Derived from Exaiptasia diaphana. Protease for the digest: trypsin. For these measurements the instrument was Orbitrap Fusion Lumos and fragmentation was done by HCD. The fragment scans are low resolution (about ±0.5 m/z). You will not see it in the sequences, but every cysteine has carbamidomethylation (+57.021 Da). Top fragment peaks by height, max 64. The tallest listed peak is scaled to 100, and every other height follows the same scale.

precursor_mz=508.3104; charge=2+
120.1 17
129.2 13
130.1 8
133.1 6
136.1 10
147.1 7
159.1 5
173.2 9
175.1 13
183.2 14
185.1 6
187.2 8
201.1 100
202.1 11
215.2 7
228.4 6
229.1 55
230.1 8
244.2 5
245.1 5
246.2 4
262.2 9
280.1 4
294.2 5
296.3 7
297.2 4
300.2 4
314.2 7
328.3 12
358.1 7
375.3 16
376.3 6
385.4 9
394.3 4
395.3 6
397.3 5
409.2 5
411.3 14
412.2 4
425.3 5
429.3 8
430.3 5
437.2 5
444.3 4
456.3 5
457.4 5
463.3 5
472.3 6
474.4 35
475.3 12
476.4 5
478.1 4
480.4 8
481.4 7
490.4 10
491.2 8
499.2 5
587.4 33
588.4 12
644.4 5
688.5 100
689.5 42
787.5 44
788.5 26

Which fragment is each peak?
175.1 is y1+ +R, 262.2 is y2+ +S, 375.3 is y3+ +L, 474.4 is y4+ +V, 587.4 is y5+ +L, 294.2 is y5++, 688.5 is y6+ +T, 787.5 is y7+ +V, 394.3 is y7++, 229.1 is b2+ +DL, 328.3 is b3+ +V, 429.3 is b4+ +T, 244.2 is y2-H2O+, 245.1 is y2-NH3+, 456.3 is y4-H2O+, 457.4 is y4-NH3+, 385.4 is y7-H2O++, 411.3 is b4-H2O+, 201.1 is a2+, 300.2 is a3+, 412.2 is b4-H2O+ iso1, 475.3 is y4+ iso1, 588.4 is y5+ iso1, 689.5 is y6+ iso1, 788.5 is y7+ iso1

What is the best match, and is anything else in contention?
DLVTLVLSR (confident, 99%)

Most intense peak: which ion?
The signal at m/z 201.1 corresponds to a2+, namely the first 2 residues (DL), charge 1+, minus CO.